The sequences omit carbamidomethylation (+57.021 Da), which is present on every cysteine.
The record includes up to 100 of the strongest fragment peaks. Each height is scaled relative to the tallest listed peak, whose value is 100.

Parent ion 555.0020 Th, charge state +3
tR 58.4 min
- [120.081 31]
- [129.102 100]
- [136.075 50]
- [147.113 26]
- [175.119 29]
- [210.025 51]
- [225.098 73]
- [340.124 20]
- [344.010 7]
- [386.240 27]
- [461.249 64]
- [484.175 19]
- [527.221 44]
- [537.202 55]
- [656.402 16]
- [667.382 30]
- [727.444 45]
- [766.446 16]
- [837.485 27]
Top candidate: KVAAEPAVAVAAAKPAAK (90%)
Molecular formula: C75H131N21O21
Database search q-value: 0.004
Protein match: Uncharacterized protein (PP_0673, Q88Q25)
Location: 72-89
Annotated peaks: 129.102 = y1-H2O, 147.113 = y1, 386.240 = y4, 656.402 = y7, 667.382 = b7, 727.444 = y8, 766.446 = b8, 837.485 = b9

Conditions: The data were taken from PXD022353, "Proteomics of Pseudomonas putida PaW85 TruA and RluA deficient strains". Sample from Pseudomonas putida KT2440. Conditions of this sample: strain: PaW85 (KT2440 isogenic); material: whole cells; genotype: rluA deletion; medium: M9 glucose + casamino acids; time: mid-log phase. Enzyme: trypsin. The spectra were recorded on LTQ Orbitrap XL.